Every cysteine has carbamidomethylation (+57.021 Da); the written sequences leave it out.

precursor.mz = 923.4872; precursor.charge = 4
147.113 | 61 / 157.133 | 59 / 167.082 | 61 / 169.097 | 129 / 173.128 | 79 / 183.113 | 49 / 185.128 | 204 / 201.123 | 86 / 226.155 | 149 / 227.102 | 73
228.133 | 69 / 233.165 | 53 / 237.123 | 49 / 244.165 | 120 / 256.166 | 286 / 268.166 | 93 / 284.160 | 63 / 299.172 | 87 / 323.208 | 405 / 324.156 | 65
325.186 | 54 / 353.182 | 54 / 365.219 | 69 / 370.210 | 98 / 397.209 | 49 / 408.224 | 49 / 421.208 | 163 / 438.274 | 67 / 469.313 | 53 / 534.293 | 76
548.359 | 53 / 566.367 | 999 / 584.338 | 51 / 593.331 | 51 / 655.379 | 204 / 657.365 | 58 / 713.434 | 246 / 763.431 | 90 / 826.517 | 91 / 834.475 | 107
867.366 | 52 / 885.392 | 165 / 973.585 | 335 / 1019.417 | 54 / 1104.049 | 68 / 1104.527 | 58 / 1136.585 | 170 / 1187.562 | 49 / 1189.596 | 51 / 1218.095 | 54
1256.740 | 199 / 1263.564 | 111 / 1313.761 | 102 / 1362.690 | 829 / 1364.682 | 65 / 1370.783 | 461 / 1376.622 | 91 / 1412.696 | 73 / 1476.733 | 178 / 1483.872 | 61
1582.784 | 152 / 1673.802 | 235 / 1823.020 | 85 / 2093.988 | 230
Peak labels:
147.11 y1 +K
244.17 y2 +P
469.31 y4 +PK
566.37 y5 +P
713.43 y6 +F
826.52 y7 +I
973.59 y8 +F
1256.74 y11 +PSV
1313.76 y12 +G
1370.78 y13 +G
1483.87 y14 +L
1104.53 b20(2+)
1189.60 b22(2+) +LG
1218.10 b23(2+) +G
226.16 y2-H2O
284.16 b5-H2O(2+)
228.13 int LGG
268.17 int VAP
323.21 int PPK
324.16 int PPE
325.19 int LGGP
421.21 int PPPE
534.29 int PPPEL
Match: VDK[Acetyl]TVAPSTCSKPTCPPPELLGGPSVFIFPPKPK [15%]; else VDKTVAPSTCSK[Acetyl]PTCPPPELLGGPSVFIFPPKPK [10%]
The peaks do not settle the modification site.
Measured neutral mass: 3689.920 Da

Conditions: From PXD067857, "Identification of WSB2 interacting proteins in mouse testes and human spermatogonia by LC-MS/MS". The study covers Homo sapiens and Mus musculus. Anti-WSB2 or IgG immunoprecipitation with Protein A Dynabeads, SDS elution, SDS-PAGE, in-gel reduction, alkylation and trypsin digestion, C18 StageTip cleanup; Orbitrap Fusion Lumos HCD, label-free quantification. Recorded for this sample: material: spermatogonia cell line lysate; treatment: anti-WSB2 pull-down. Proteins were cut into peptides with trypsin. The spectra were recorded on Orbitrap Fusion Lumos. Where isotope peaks gave a fragment's charge, it was converted to its singly charged m/z.